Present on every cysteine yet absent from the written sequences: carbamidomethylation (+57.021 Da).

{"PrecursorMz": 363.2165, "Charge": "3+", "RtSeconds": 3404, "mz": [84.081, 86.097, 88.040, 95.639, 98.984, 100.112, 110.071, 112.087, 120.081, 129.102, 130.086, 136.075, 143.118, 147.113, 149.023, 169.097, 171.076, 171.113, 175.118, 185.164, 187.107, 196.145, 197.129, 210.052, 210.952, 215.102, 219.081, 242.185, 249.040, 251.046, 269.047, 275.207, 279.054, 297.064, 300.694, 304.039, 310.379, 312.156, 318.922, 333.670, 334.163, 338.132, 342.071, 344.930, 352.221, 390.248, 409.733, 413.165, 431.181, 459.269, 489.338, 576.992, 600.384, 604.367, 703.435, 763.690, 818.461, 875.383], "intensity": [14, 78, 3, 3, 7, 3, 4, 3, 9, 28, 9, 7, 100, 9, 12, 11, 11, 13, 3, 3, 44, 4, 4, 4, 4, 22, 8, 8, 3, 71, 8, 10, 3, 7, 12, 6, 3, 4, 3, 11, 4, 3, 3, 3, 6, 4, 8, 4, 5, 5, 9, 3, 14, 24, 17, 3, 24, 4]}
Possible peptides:
#1 GLVDVDTLKK (prob. 99%)
PTMs: none; Calculated mass: 1086.6285 Da; Precursor error: -0.7 ppm; Backbone bonds with an ion: 7 of 9; Protein's organism: Bacillus atrophaeus; Order not shown by the fragments: G1-L2, T7-L8
Annotation:
* 84.081 = immonium K-NH3
* 86.097 = immonium L/I
* 88.040 = immonium D
* 129.102 = y1-H2O+
* 130.086 = y1-NH3+
* 143.118 = a2+
* 147.113 = y1+
* 171.113 = b2+
* 187.107 = int VD-CO
* 215.102 = int VD
* 242.185 = a3+
* 275.207 = y2+
* 352.221 = y6++
* 409.733 = y7++
* 459.269 = y8++
* 489.338 = y4+
* 604.367 = y5+
* 703.435 = y6+
* 818.461 = y7+

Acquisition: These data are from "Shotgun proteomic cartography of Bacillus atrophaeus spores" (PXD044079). Material from Bacillus atrophaeus ATCC 9372 was analysed. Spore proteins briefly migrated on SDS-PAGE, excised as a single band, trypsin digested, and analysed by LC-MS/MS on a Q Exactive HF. Sample details: strain: ATCC 9372; material: spores; extract: SDS-PAGE single band, trypsin digest. Proteins were cut into peptides with trypsin. Analysis was carried out on Q Exactive HF.